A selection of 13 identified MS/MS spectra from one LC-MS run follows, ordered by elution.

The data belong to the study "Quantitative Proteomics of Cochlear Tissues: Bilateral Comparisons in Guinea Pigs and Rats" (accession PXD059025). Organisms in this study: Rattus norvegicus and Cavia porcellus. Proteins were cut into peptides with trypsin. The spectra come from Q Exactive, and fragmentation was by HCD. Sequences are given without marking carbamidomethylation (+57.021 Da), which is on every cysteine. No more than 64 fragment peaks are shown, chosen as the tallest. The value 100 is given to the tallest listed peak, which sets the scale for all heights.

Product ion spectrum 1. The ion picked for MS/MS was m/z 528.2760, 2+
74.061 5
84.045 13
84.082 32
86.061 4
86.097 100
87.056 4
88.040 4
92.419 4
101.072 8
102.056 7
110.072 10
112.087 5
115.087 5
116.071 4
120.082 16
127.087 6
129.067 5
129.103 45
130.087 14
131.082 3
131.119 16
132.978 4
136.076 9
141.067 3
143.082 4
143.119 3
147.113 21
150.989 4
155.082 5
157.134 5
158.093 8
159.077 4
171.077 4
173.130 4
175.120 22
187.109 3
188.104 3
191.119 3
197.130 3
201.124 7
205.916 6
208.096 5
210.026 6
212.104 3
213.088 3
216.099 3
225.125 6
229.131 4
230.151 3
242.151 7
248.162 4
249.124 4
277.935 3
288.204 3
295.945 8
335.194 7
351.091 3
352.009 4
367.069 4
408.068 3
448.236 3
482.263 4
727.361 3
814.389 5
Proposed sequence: IQSSGTFSTK
Assignment confidence: almost certain, 98%
Calculated monoisotopic mass: 1054.5295 Da
Explained intensity: 55%
Precursor neutral mass: 1054.537 Da
Identified fragments:
- 74.061: imm(T)
- 84.045: imm(Q-NH3)
- 84.082: imm(K-NH3)
- 86.097: imm(L/I)
- 101.072: imm(Q)
- 120.082: imm(F)
- 129.103: y1-H2O
- 130.087: y1-NH3
- 147.113: y1
- 225.125: b2-NH3
- 230.151: y2-H2O
- 242.151: b2
- 248.162: y2
- 335.194: y3
- 482.263: y4
- 727.361: y7
- 814.389: y8

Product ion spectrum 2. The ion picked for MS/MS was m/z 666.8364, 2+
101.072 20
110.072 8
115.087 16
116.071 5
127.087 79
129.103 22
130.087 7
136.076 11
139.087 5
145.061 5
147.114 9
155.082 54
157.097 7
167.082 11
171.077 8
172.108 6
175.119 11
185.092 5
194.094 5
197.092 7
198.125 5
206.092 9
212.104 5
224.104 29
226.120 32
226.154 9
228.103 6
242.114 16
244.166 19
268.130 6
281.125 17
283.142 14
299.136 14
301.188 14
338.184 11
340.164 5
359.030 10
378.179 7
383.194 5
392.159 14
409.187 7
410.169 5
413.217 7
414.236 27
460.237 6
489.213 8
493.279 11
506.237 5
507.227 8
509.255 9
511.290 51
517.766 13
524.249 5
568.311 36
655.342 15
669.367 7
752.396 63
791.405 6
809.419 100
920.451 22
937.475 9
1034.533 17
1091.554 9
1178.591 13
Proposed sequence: SPGGPGASASSSKSR
Assignment confidence: highly likely, 90%
Calculated monoisotopic mass: 1331.6430 Da
Explained intensity: 36%
Precursor neutral mass: 1331.658 Da
Identified fragments:
- 157.097: a2
- 167.082: b2-H2O
- 175.119: y1
- 185.092: b2
- 212.104: PGG internal
- 224.104: b3-H2O
- 226.120: PGA internal
- 242.114: b3
- 281.125: b4-H2O
- 283.142: GPGA internal
- 299.136: b4
- 378.179: b5-H2O
- 460.237: y10-H2O^2
- 506.237: b7-H2O
- 509.255: y11-NH3^2
- 517.766: y11^2
- 524.249: b7
- 791.405: y8-H2O
- 809.419: y8
- 920.451: y10-NH3
- 937.475: y10
- 1034.533: y11
- 1091.554: y12

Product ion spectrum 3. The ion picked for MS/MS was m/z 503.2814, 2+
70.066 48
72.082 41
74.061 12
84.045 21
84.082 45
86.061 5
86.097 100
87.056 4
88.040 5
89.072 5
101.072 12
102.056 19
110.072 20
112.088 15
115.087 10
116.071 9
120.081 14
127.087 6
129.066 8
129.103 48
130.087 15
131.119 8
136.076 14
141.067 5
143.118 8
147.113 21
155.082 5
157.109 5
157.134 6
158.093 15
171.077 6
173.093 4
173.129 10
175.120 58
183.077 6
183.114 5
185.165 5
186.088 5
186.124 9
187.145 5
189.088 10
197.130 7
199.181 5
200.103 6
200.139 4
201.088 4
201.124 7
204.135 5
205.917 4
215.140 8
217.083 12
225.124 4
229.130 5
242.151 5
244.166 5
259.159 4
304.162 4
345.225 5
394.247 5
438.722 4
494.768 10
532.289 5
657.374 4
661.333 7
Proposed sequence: RFVEEVAR
Assignment confidence: highly likely, 90%
Calculated monoisotopic mass: 1004.5403 Da
Explained intensity: 27%
Precursor neutral mass: 1004.548 Da
Identified fragments:
- 72.082: imm(V)
- 84.045: imm(E-H2O)
- 102.056: imm(E)
- 112.088: imm(R-NH3)
- 120.081: imm(F)
- 157.109: y1-H2O
- 158.093: y1-NH3
- 175.120: y1
- 229.130: y2-NH3
- 345.225: y3
- 494.768: prec-NH3^2
- 532.289: b4
- 661.333: b5

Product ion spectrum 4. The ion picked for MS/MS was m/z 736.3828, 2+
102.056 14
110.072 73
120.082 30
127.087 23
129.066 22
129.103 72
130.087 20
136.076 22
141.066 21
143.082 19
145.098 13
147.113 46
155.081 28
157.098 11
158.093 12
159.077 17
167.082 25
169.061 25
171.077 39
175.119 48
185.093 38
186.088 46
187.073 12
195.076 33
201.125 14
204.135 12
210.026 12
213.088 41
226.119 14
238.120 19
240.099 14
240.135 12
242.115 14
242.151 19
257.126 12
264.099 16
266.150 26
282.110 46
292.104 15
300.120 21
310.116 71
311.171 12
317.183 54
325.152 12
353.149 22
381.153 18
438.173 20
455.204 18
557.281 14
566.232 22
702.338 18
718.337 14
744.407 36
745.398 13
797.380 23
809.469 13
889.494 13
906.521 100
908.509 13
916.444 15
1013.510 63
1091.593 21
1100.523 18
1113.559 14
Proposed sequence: DGHAGQPGPVGPAGVR
Assignment confidence: highly likely, 90%
Calculated monoisotopic mass: 1470.7328 Da
Explained intensity: 29%
Precursor neutral mass: 1470.751 Da
Identified fragments:
- 110.072: imm(H)
- 158.093: y1-NH3
- 175.119: y1
- 226.119: GPA internal
- 257.126: AGQ internal
- 292.104: b3-H2O
- 310.116: b3
- 311.171: GPVG internal
- 381.153: b4
- 438.173: b5
- 566.232: b6
- 809.469: y9
- 889.494: y10-NH3
- 906.521: y10
- 916.444: b10
- 1091.593: y12

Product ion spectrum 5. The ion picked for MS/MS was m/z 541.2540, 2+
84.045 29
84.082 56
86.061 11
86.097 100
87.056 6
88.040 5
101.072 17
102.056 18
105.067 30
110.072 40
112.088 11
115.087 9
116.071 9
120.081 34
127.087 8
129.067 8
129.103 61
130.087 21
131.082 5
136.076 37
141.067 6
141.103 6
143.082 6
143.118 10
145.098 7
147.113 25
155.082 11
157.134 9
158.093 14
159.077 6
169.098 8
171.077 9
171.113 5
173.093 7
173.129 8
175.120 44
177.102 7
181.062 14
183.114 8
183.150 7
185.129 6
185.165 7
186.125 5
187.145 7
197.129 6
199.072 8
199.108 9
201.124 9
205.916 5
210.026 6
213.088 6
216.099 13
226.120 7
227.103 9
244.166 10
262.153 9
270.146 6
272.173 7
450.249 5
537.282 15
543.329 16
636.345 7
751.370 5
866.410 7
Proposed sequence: SQDDVSGFAR
Assignment confidence: almost certain, 99%
Calculated monoisotopic mass: 1080.4836 Da
Explained intensity: 23%
Precursor neutral mass: 1080.493 Da
Identified fragments:
- 84.045: imm(Q-NH3)
- 88.040: imm(D)
- 101.072: imm(Q)
- 112.088: imm(R-NH3)
- 120.081: imm(F)
- 158.093: y1-NH3
- 175.120: y1
- 199.072: b2-NH3
- 216.099: b2
- 450.249: y4
- 537.282: y5
- 636.345: y6
- 751.370: y7
- 866.410: y8

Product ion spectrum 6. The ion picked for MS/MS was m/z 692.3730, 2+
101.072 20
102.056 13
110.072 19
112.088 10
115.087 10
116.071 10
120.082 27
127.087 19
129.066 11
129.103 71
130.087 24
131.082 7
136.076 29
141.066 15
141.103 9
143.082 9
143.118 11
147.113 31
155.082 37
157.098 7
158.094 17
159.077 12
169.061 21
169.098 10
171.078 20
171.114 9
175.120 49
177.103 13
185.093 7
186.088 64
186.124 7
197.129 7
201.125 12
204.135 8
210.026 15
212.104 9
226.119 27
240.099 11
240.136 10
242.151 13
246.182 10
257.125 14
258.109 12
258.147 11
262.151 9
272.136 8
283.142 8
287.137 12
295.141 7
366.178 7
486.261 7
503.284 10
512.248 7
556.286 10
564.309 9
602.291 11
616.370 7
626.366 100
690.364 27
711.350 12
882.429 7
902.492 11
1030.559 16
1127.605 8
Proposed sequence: ANAPGASAQIQEVK
Assignment confidence: almost certain, 99%
Calculated monoisotopic mass: 1382.7154 Da
Explained intensity: 39%
Precursor neutral mass: 1382.731 Da
Identified fragments:
- 101.072: imm(Q)
- 102.056: imm(E)
- 129.103: y1-H2O
- 130.087: y1-NH3
- 147.113: y1
- 158.094: a2
- 169.061: b2-NH3
- 186.088: b2
- 226.119: APG internal
- 240.099: b3-NH3
- 246.182: y2
- 257.125: b3
- 283.142: NAP internal
- 287.137: SAQ internal
- 486.261: y4-NH3
- 503.284: y4
- 512.248: PGASAQ internal
- 564.309: y11^2
- 616.370: y5
- 902.492: y8
- 1030.559: y10
- 1127.605: y11

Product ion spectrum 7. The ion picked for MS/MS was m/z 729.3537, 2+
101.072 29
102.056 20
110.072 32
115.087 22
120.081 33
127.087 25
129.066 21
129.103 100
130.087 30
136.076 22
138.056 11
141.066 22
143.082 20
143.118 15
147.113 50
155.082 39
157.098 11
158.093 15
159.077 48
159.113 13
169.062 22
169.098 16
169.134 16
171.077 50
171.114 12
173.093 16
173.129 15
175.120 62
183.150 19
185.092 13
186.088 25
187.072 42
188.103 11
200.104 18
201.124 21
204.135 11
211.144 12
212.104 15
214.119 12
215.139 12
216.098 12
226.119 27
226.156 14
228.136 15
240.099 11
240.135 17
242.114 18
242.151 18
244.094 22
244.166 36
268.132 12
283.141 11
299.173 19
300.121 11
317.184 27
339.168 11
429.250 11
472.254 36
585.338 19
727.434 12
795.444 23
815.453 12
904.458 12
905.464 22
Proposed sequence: DAGDANTDLIGGNPK
Assignment confidence: highly likely, 90%
Calculated monoisotopic mass: 1456.6794 Da
Explained intensity: 33%
Precursor neutral mass: 1456.693 Da
Identified fragments:
- 129.103: y1-H2O
- 130.087: y1-NH3
- 147.113: y1
- 159.077: a2
- 169.062: b2-H2O
- 187.072: b2
- 216.098: a3
- 226.156: y2-H2O
- 228.136: IGG internal
- 244.094: b3
- 244.166: y2
- 472.254: y5
- 585.338: y6
- 795.444: y8-H2O

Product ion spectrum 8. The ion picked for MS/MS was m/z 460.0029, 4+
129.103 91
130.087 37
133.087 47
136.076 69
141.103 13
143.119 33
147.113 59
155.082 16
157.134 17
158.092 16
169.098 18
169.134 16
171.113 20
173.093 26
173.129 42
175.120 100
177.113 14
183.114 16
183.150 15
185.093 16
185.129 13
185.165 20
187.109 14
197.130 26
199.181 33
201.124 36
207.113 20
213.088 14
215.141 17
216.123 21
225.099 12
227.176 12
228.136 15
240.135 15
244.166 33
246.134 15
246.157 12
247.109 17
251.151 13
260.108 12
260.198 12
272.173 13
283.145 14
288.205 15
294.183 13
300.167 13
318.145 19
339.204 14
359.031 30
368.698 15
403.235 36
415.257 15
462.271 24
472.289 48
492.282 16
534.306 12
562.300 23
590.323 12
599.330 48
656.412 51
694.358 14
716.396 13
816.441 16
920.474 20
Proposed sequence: YTAILNQIPSHHSSIR
Assignment confidence: highly likely, 90%
Calculated monoisotopic mass: 1835.9642 Da
Explained intensity: 25%
Precursor neutral mass: 1835.982 Da
Identified fragments:
- 136.076: imm(Y)
- 158.092: y1-NH3
- 175.120: y1
- 246.134: y6^3
- 247.109: b2-H2O
- 288.205: y2
- 300.167: y5^2
- 318.145: b3-H2O
- 339.204: QIP internal
- 368.698: y6^2
- 462.271: y4
- 599.330: y5
- 920.474: y8

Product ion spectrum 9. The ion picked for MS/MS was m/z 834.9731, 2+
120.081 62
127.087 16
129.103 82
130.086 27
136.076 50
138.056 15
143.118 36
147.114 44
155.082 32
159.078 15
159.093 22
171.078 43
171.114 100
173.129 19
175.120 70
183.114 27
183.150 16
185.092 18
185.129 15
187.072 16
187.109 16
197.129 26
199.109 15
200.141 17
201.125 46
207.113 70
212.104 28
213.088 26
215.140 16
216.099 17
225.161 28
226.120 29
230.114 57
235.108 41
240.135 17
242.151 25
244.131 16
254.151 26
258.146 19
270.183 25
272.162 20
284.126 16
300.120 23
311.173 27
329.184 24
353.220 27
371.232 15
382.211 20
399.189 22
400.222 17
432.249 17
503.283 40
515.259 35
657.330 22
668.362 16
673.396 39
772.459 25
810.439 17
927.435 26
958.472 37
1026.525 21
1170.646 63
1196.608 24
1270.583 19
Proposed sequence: VAVTQPDSVVGIAAVDK
Assignment confidence: almost certain, 99%
Calculated monoisotopic mass: 1667.9094 Da
Explained intensity: 39%
Precursor neutral mass: 1667.932 Da
Identified fragments:
- 129.103: y1-H2O
- 130.086: y1-NH3
- 143.118: a2
- 147.114: y1
- 171.114: b2
- 242.151: GIA internal
- 244.131: y2-H2O
- 254.151: AVT-H2O internal
- 270.183: b3
- 272.162: AVT internal
- 300.120: PDS internal
- 311.173: VTQ-H2O internal
- 329.184: VTQ internal
- 353.220: b4-H2O
- 371.232: b4
- 399.189: PDSV internal
- 400.222: AVTQ internal
- 432.249: y4
- 503.283: y5
- 673.396: y7
- 772.459: y8
- 1170.646: y12

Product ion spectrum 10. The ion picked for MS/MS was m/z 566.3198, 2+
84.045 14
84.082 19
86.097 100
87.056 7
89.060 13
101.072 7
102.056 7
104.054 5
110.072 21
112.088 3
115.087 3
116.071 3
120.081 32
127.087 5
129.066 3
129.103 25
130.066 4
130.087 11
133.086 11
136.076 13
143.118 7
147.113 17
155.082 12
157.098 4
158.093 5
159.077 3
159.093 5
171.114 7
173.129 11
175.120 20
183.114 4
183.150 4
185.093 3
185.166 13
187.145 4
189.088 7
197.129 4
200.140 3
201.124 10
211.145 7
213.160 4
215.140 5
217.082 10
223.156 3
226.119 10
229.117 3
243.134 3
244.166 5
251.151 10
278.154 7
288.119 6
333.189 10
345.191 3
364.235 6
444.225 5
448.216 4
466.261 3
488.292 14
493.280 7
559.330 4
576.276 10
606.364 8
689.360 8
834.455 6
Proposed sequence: ISPGAFAPLMK
Assignment confidence: almost certain, 99%
Calculated monoisotopic mass: 1130.6158 Da
Explained intensity: 47%
Precursor neutral mass: 1130.625 Da
Identified fragments:
- 84.082: imm(K-NH3)
- 86.097: imm(L/I)
- 104.054: imm(M)
- 120.081: imm(F)
- 129.103: y1-H2O
- 130.087: y1-NH3
- 147.113: y1
- 173.129: a2
- 183.114: b2-H2O
- 201.124: b2
- 226.119: PGA internal
- 278.154: y2
- 345.191: y6-NH3^2
- 444.225: PGAFA internal
- 466.261: y9^2
- 488.292: y4
- 559.330: y5
- 834.455: y8

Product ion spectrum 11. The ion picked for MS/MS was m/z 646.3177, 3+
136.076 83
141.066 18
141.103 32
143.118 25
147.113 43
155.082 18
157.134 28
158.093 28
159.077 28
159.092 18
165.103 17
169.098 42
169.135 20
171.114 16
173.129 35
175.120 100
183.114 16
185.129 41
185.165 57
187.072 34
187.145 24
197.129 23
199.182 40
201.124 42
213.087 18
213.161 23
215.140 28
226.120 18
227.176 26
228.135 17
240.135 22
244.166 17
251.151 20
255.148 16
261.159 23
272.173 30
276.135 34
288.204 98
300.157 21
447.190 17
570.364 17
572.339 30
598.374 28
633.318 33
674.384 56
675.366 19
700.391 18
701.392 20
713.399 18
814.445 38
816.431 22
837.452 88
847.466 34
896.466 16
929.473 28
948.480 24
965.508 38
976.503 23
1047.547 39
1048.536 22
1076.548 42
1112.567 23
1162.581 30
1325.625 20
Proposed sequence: GTVGEPAYDAEFQHFLR
Assignment confidence: almost certain, 99%
Calculated monoisotopic mass: 1935.9115 Da
Explained intensity: 30%
Precursor neutral mass: 1935.931 Da
Identified fragments:
- 136.076: imm(Y)
- 141.066: b2-H2O
- 158.093: y1-NH3
- 159.077: b2
- 175.120: y1
- 240.135: b3-H2O
- 288.204: y2
- 447.190: PAYD internal
- 572.339: y4
- 700.391: y5
- 847.466: y6
- 976.503: y7
- 1047.547: y8
- 1162.581: y9
- 1325.625: y10
Further peaks fit a co-eluting peptide: VLFDTDLVNPR, charge 2, m/z 644.86; its peaks: b2 213.161, y2 272.173, y5 598.374, y6 713.399, y7 814.445, y8 929.473, y9 1076.548

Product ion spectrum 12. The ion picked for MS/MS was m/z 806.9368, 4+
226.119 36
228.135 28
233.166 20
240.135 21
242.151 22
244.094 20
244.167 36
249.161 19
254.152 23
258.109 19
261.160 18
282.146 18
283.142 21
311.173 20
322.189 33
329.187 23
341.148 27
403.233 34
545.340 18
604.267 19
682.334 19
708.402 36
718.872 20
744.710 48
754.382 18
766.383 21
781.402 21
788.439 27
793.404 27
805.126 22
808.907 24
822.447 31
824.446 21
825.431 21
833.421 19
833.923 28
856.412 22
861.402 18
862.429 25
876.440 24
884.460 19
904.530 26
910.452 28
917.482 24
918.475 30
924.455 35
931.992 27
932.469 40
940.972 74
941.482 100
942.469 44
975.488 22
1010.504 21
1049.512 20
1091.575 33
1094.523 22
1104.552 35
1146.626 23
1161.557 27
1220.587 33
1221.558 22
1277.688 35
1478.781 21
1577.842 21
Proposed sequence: ITNNVQRPGFATHAASTNPTELVPYGLSLR
Assignment confidence: highly likely, 90%
Calculated monoisotopic mass: 3223.6738 Da
Explained intensity: 31%
Precursor neutral mass: 3223.718 Da
Identified fragments:
- 311.173: b3-H2O
- 329.187: b3
- 403.233: y7^2
- 545.340: y5
- 708.402: y6
- 718.872: b13^2
- 754.382: b14^2
- 781.402: b15-NH3^2
- 788.439: y7-NH3
- 833.421: b16^2
- 833.923: b16^2 isotope
- 904.530: y8
- 932.469: b18-NH3^2
- 940.972: b18^2
- 941.482: b18^2 isotope
- 1104.552: b21^2

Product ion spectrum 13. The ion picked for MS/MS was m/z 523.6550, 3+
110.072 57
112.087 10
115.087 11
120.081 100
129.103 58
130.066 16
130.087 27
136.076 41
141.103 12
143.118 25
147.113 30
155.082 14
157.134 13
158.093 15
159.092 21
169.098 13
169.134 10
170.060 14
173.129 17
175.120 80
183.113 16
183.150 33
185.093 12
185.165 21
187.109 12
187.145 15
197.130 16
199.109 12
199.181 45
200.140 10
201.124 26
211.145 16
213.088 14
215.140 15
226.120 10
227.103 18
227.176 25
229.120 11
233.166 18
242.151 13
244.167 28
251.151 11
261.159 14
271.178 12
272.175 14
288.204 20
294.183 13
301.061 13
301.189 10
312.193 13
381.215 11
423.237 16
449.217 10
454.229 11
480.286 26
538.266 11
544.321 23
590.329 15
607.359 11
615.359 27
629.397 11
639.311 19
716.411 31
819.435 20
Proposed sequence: LLTPITTLTAQQIR
Assignment confidence: highly likely, 90%
Calculated monoisotopic mass: 1567.9297 Da
Explained intensity: 24%
Precursor neutral mass: 1567.943 Da
Identified fragments:
- 112.087: imm(R-NH3)
- 158.093: y1-NH3
- 175.120: y1
- 199.181: a2
- 227.176: b2
- 271.178: y2-NH3
- 288.204: y2
- 294.183: LTP-H2O internal
- 312.193: LTP internal
- 544.321: y4
- 615.359: y5
- 716.411: y6